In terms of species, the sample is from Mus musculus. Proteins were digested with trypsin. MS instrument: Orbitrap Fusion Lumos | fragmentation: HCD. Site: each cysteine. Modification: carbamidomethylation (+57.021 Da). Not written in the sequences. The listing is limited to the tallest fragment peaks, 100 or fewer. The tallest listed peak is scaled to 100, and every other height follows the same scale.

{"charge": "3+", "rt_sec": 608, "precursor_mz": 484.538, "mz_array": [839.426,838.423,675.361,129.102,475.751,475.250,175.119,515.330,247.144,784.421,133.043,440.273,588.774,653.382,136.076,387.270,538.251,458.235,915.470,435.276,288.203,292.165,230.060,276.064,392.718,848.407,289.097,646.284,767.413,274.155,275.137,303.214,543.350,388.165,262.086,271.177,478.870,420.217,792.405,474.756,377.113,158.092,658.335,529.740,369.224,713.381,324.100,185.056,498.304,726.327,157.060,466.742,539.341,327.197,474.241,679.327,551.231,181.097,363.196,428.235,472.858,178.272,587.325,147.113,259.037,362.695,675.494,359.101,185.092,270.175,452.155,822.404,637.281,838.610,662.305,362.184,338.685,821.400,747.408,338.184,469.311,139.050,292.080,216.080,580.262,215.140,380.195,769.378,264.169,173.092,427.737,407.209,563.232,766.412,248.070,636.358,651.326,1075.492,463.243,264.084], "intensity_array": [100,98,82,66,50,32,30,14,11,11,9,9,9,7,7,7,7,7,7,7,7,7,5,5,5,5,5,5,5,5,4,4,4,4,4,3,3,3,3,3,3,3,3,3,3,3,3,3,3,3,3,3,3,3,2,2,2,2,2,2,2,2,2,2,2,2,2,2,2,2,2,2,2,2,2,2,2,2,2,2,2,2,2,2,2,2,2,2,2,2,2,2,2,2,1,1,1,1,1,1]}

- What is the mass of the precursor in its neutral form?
  The m/z less the proton mass (1.00728), all multiplied by 3, is 1450.592 Da.

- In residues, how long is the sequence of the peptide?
  Residue count: 11.

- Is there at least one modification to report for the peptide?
  No.

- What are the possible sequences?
  CDTCMMNVHKR
Conf.: 99%

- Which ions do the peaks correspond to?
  [(175.119, "y1"), (303.214, "y2"), (440.273, "y3"), (539.341, "y4"), (270.175, "y4(2+)"), (653.382, "y5"), (327.197, "y5(2+)"), (784.421, "y6"), (392.718, "y6(2+)"), (915.470, "y7"), (458.235, "y7(2+)"), (1075.492, "y8"), (538.251, "y8(2+)"), (588.774, "y9(2+)"), (646.284, "y10(2+)"), (276.064, "b2"), (377.113, "b3"), (158.092, "y1-NH3"), (636.358, "y5-NH3"), (529.740, "y8-NH3(2+)"), (580.262, "y9-NH3(2+)"), (637.281, "y10-H2O(2+)"), (359.101, "b3-H2O"), (133.043, "a1"), (248.070, "a2"), (478.870, "precursor-NH3(3+)")]
Probably mixed in: KYCQVIR/2 at m/z 483.76, with y2 288.203, b2 292.165, y3 387.270, y4 515.330, y5 675.361, b5 679.327, b6 792.405, y6 838.423